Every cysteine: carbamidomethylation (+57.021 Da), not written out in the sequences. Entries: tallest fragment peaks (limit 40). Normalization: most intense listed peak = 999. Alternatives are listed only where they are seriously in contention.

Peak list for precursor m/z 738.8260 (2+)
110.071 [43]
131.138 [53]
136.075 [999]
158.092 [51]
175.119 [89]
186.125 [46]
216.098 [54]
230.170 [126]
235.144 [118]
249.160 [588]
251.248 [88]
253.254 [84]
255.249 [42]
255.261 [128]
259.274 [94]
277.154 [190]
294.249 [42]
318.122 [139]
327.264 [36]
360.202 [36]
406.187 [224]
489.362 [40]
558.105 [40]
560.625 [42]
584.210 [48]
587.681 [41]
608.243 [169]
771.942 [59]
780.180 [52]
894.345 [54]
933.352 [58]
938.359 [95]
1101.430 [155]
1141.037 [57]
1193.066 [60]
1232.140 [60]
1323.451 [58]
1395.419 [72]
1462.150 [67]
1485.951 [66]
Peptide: LYVYNTDSDACR (prob. 99%)
PTMs: only the fixed ones
Molecular formula: C62H93N17O23S
Calculated mass: 1475.6351 Da
Error: +1.6 ppm
Intensity explained: 60%
Bonds covered: 6 of 11
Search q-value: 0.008
Protein: PDZ GRASP-type domain-containing protein (MGAL_10B008365, A0A8B6BRR1)
Measured neutral mass: 1475.637 Da
Residues the ladder does not order: L1-Y2, N5-D7, S8-D9, A10-C11
What each peak is:
136.075: imm Y
158.092: y1-NH3
175.119: y1
216.098: internal NT
249.160: a2
277.154: b2
318.122: y2-NH3
406.187: y3
608.243: y5
938.359: y8
1101.430: y9

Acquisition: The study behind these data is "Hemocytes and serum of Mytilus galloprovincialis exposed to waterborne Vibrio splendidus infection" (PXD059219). Biological source: Mytilus galloprovincialis. Mediterranean mussels were challenged with waterborne Vibrio splendidus for 24 hours and hemolymph proteomes were compared with unchallenged controls. Hemocytes and serum were analysed separately, each as a TMT 10-plex of 5 control and 5 infected pools, fractionated into 8 high-pH fractions. Cleavage enzyme: trypsin. Instrument used: LTQ Orbitrap Elite.